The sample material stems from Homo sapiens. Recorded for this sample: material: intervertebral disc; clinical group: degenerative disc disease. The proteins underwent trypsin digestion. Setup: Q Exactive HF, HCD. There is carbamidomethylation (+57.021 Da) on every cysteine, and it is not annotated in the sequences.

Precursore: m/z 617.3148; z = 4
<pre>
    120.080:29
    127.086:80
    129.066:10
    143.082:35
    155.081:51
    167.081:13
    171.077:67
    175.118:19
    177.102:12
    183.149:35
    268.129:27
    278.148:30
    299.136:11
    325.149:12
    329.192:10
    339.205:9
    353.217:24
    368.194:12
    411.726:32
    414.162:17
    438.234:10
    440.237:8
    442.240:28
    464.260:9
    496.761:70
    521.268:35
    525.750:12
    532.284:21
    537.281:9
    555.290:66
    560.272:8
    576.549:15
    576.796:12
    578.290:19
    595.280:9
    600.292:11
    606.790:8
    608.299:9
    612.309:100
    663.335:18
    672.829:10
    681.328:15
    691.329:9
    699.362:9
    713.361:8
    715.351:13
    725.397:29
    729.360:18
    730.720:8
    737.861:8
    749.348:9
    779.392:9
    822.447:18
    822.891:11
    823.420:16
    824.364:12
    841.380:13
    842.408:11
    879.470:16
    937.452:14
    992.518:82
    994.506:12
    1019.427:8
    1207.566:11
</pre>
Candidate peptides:
1. GPP[Oxidation]GPVGPSGKDGANGIP[Oxidation]GPIGP[Oxidation]P[Oxidation]GPR	0.70
Marked peaks:
127.086: a2
129.066: int(GA)
143.082: int(P[Oxidation]G-CO)
155.081: b2
171.077: int(P[Oxidation]G)
175.118: y1
268.129: b3
278.148: y5++
299.136: int(GPSG)
325.149: b4
329.192: y3
411.726: y8++
438.234: int(PVGPS)
440.237: y9++
442.240: y4
496.761: y10++
521.268: b6
555.290: y5
560.272: b13++
578.290: b7
595.280: y6-NH3
612.309: y6
681.328: b16++
725.397: y7
729.360: b17-NH3++
737.861: b17++
822.447: y8
822.891: b19++
879.470: y9
992.518: y10